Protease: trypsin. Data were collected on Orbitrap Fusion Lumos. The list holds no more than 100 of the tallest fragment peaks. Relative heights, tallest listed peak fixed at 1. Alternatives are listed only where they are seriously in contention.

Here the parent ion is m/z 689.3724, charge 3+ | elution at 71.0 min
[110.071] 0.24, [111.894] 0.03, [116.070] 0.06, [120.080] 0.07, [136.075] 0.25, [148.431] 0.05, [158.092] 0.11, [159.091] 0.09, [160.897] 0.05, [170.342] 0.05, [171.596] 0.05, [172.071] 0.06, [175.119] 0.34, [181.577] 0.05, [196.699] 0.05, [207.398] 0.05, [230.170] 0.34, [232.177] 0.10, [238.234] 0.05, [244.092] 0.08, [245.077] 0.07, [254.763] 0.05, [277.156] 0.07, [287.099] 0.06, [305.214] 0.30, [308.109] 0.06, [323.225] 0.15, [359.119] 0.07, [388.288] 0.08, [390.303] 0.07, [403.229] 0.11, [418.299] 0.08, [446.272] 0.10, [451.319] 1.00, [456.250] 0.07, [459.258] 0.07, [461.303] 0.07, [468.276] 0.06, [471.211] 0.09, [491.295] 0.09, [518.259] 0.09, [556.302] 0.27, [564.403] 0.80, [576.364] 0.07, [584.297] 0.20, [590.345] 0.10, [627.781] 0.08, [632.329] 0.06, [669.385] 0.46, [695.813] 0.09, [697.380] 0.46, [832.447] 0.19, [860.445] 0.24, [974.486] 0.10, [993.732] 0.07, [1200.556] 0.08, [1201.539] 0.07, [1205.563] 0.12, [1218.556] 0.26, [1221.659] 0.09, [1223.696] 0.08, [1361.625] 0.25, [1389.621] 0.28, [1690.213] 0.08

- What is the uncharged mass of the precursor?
  It comes to 2065.095 Da, via (m/z − 1.00728) × 3.

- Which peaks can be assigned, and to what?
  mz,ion
451.319,y1 +K(+304.21)
564.403,y2 +I
471.211,b4
584.297,b5 +I
697.380,b6 +I
860.445,b7 +Y
974.486,b8 +N
1218.556,b10 +ED
1389.621,b12 +NG
1201.539,b10-NH3
556.302,a5
669.385,a6
832.447,a7
1361.625,a12
172.071,internal NG
244.092,internal NE
245.077,internal ED
277.156,internal IY
287.099,internal DNG
359.119,internal NED
136.075,imm. Y
305.214,intact tag

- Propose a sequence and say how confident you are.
  RGPC(+57.02)IIYNEDNGIIK(+304.21) (99%)

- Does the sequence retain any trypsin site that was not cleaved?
  1, after R1.

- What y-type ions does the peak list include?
  y1 and y2.